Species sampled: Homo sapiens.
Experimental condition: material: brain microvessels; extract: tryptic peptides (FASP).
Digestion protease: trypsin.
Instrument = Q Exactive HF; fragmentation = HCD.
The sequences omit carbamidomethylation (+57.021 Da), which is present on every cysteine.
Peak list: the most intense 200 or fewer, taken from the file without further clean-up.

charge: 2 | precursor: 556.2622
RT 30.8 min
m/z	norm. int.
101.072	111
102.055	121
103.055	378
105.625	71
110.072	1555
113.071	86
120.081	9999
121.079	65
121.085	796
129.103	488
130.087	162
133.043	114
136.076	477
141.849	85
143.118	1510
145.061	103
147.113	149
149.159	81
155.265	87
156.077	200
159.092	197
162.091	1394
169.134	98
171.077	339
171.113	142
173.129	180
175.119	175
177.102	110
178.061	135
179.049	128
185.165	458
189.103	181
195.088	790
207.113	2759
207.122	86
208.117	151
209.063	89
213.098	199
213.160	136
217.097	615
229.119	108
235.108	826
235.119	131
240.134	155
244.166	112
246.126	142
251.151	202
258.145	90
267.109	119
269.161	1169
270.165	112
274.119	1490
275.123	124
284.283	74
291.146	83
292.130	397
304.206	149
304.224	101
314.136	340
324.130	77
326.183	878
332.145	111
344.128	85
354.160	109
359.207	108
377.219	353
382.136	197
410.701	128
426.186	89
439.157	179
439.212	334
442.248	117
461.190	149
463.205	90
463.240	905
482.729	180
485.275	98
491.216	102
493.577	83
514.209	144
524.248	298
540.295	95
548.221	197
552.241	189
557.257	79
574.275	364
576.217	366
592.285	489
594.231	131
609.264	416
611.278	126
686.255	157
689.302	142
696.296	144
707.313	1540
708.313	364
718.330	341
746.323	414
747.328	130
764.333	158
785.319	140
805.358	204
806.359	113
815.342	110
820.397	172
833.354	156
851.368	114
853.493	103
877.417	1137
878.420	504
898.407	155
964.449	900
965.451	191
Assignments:
* 120.08 = immonium F
* 207.11 = a2
* 110.07 = immonium H
* 707.31 = y6
* 143.12 = internal GI-28
* 274.12 = b3-18
* 269.16 = y2
* 877.42 = y8
* 463.24 = y4
* 964.45 = y9
* 326.18 = y3
* 235.11 = b2
* 121.09 = immonium F isotope
* 195.09 = internal HG
* 217.10 = b2-18
* 878.42 = y8 isotope
* 592.29 = y5
* 292.13 = b3
* 708.31 = y6 isotope
* 574.28 = y5-18
* 439.21 = y8^2
* 251.15 = y2-18
* 382.14 = internal DEH
* 965.45 = y9 isotope
* 482.73 = y9^2
* 439.16 = internal DEHG
* 820.40 = y7
* 240.13 = internal SGI-18
* 208.12 = a2 isotope
* 461.19 = internal EHGH
* 689.30 = y6-18
* 171.11 = internal GI
* 410.70 = y7^2
* 275.12 = b3-18 isotope
* 102.06 = immonium E
* 267.11 = internal EH
* 270.17 = y2 isotope
* 332.15 = internal HGH
* 354.16 = y6^2
* 229.12 = internal ID
* 145.06 = internal SG
* 258.15 = internal SGI
* 324.13 = internal EHG
Putative IDs:
  FSGIDEHGHL (99%)
Modified residues: none; Formula: C49H70N14O16; Cleavages seen: 8 of 9; Protein: Nidogen-1 (NID1, P14543); Organism: Homo sapiens; Precursor neutral mass: 1110.510 Da; Order not fixed by the main ion series: H9-L10